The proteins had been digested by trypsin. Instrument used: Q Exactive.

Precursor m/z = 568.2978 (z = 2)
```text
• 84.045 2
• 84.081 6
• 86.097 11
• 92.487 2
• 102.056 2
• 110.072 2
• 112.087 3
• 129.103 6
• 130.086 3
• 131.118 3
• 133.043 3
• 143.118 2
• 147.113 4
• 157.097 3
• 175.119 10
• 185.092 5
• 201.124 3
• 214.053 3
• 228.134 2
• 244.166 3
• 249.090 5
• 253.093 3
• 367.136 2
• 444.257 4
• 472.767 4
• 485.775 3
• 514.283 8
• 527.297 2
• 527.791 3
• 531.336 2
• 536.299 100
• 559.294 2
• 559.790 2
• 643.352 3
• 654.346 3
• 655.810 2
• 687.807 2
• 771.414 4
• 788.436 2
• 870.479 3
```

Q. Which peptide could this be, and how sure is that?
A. TM(+15.99)VQESLRR - 99%

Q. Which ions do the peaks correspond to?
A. 84.045 E-H2O immonium, 86.097 L/I immonium, 102.056 E immonium, 112.087 R-NH3 immonium, 175.119 y1, 185.092 b2-CH4SO, 249.090 b2, 444.257 y7++, 531.336 y4, 536.299 prec-CH4SO++, 559.294 prec-H2O++, 559.790 prec-NH3++, 643.352 y5-NH3, 771.414 y6-NH3, 788.436 y6, 870.479 y7-NH3

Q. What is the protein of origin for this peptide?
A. Urocanate hydratase (UROC1, A0A671W113), residues 415 to 423.